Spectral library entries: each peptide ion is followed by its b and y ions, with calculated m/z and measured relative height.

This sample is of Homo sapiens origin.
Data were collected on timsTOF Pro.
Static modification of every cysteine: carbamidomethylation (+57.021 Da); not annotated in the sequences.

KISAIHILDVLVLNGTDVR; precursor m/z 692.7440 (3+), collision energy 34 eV
> 274.187; 33 "y2"
> 325.703; 60 "b6^2"
> 331.167; 31 "y6^2"
> 387.709; 40 "y7^2"
> 389.214; 28 "y3"
> 437.243; 51 "y8^2"
> 490.262; 43 "y4"
> 496.300; 56 "b9^2"
> 513.340; 34 "b5"
> 545.835; 100 "b10^2"
> 547.283; 77 "y5"
> 602.377; 47 "b11^2"
> 650.398; 42 "b6"
> 651.911; 57 "b12^2"
> 661.326; 60 "y6"
> 708.453; 36 "b13^2"
> 774.410; 84 "y7"
> 793.985; 15 "b15^2"
> 873.479; 54 "y8"
> 876.567; 29 "b8"
> 974.565; 10 "y18^2"
> 986.563; 36 "y9"
> 1085.631; 22 "y10"
> 1090.662; 23 "b10"
> 1200.658; 12 "y11"

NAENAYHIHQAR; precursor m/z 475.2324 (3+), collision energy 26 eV
> 374.215; 45 "y3"
> 511.274; 76 "y4"
> 555.284; 100 "y9^2"
> 619.805; 99 "y10^2"
> 624.358; 43 "y5"
> 761.417; 71 "y6"
> 924.480; 60 "y7"

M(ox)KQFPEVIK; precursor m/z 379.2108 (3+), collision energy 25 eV
> 260.197; 96 "y2"
> 276.136; 73 "b4^2"
> 359.265; 90 "y3"
> 404.196; 48 "b3"
> 488.308; 65 "y4"
> 551.265; 100 "b4"
> 585.361; 80 "y5"
> 777.360; 46 "b6"

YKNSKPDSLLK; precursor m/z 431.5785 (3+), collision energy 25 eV
> 260.197; 13 "y2"
> 292.166; 59 "b2"
> 311.171; 57 "b5^2"
> 336.700; 60 "y6^2"
> 373.281; 38 "y3"
> 400.747; 61 "y7^2"
> 406.208; 39 "b3"
> 444.263; 74 "y8^2"
> 460.313; 36 "y4"
> 501.285; 80 "y9^2"
> 565.332; 100 "y10^2"
> 573.811; 41 "b10^2"
> 575.340; 18 "y5"
> 621.336; 43 "b5"
> 672.393; 48 "y6"
> 718.388; 26 "b6"
> 800.488; 45 "y7"
> 833.415; 30 "b7"
> 887.520; 41 "y8"
> 1001.563; 28 "y9"
> 1033.531; 40 "b9"

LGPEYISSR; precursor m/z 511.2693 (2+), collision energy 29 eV
> 268.166; 45 "b3"
> 349.183; 40 "y3"
> 397.208; 27 "b4"
> 462.267; 40 "y4"
> 560.271; 19 "b5"
> 625.330; 100 "y5"
> 754.373; 69 "y6"
> 851.426; 41 "y7"
> 908.447; 40 "y8"

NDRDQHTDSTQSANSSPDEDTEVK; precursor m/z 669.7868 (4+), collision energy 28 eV
> 360.674; 52 "y6^2"
> 375.224; 61 "y3"
> 383.665; 61 "b6^2"
> 434.189; 69 "b7^2"
> 466.714; 68 "y8^2"
> 476.271; 54 "y4"
> 491.702; 40 "b8^2"
> 501.205; 60 "b4"
> 510.230; 73 "y9^2"
> 535.218; 64 "b9^2"
> 585.742; 58 "b10^2"
> 591.298; 100 "y5"
> 629.264; 23 "b5"
> 649.771; 66 "b11^2"
> 693.287; 32 "b12^2"
> 728.806; 62 "b13^2"
> 766.323; 36 "b6"
> 785.827; 71 "b14^2"
> 829.344; 56 "b15^2"
> 835.368; 56 "y7"
> 867.370; 6 "b7"
> 932.421; 52 "y8"
> 1019.453; 23 "y9"
> 1106.485; 15 "y10"
> 1220.528; 41 "y11"